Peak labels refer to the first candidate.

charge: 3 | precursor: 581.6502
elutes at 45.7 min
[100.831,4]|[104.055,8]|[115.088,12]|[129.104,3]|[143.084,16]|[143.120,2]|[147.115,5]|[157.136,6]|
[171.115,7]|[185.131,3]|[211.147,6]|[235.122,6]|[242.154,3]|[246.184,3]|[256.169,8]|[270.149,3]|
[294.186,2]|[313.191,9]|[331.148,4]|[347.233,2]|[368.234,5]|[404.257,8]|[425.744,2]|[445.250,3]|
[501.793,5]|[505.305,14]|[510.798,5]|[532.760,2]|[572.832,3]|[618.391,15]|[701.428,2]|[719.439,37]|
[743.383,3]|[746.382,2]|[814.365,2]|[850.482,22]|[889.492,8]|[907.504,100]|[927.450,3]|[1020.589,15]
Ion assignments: 147.115 is y1
Assignment: NTVNDQWETLVKPAK
Confidence in the match: 0.60

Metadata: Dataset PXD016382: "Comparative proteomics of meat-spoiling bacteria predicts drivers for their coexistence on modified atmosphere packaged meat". The sample: material: bacterial cells; medium: meat simulation medium; time: exponential growth phase. Proteolysis was carried out with trypsin. Spectra were recorded on Q Exactive HF-X using HCD fragmentation.